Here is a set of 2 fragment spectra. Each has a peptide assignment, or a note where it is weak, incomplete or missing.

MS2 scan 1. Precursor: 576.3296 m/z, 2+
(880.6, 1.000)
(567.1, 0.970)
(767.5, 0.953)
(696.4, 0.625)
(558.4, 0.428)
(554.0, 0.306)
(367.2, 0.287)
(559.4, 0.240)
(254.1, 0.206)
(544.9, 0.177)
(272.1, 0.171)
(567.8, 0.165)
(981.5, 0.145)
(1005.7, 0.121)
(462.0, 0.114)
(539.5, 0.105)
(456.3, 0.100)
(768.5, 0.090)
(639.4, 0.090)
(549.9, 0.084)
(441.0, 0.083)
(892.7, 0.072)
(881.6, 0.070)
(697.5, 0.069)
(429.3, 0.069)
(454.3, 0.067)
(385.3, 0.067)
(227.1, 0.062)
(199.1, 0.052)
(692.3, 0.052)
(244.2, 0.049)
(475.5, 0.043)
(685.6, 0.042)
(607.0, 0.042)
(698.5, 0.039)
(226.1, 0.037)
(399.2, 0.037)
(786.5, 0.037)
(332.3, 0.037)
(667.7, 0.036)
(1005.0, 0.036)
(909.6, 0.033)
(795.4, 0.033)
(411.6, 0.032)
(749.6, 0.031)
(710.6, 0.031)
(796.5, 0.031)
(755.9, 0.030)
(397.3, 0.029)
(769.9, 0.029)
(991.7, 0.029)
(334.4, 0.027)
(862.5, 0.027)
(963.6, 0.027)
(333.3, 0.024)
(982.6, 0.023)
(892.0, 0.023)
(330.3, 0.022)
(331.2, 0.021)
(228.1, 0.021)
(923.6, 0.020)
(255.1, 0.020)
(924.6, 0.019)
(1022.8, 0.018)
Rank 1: [Carbamidomethyl]-ITIAGGQGHLK [60%]
Marked peaks:
y_9 880.6
precursor-H2O++ 567.1
y_8 767.5
y_7 696.4
b_3-H2O 367.2
b_2-H2O 254.1
b_2 272.1
y_10 981.5
b_10 1005.7
b_4 456.3
y_8 M+1 768.5
y_6 639.4
y_9++ 441.0
y_9 M+1 881.6
y_7 M+1 697.5
y_4 454.3
b_3 385.3
a_2 244.2
y_3 397.3
y_9-H2O 862.5
y_10-H2O 963.6
y_10 M+1 982.6

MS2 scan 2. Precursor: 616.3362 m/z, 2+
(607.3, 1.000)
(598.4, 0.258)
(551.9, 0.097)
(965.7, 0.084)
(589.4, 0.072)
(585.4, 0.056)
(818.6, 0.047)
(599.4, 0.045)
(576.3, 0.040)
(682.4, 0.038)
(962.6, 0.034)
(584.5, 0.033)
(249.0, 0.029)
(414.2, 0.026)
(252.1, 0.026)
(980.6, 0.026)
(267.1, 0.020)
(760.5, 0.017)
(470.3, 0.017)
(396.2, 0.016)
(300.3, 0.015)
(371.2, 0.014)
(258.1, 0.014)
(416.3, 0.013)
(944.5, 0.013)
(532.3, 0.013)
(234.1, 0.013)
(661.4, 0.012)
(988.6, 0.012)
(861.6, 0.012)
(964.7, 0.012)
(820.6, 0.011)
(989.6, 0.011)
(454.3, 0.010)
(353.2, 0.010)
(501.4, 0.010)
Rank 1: EHFK[Label:13C(6)15N(2)]EVTTPK[Label:13C(6)15N(2)] [99%]
Error: -0.1 ppm; Protein match: Aminotransferase, class V (NWMN_1616, A0A0H3K8Z8); Residues whose order the peaks leave open: E5-V6, P9-K10
Marked peaks:
precursor-H2O++ 607.3
y_9++ 551.9
y_8 965.7
y_7 818.6
y_6 682.4
b_8-H2O 962.6
b_2-H2O 249.0
b_3 414.2
y_2 252.1
b_8 980.6
y_4 454.3

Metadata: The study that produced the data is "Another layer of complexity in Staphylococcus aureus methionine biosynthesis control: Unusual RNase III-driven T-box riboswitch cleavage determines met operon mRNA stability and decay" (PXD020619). Sample from Staphylococcus aureus subsp. aureus str. Newman. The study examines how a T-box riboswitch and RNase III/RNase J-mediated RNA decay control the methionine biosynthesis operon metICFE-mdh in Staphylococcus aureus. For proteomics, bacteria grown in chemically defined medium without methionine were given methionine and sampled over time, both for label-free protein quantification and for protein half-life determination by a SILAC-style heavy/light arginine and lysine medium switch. The proteins had been digested by trypsin. Fragment m/z values are accurate only to about 0.5.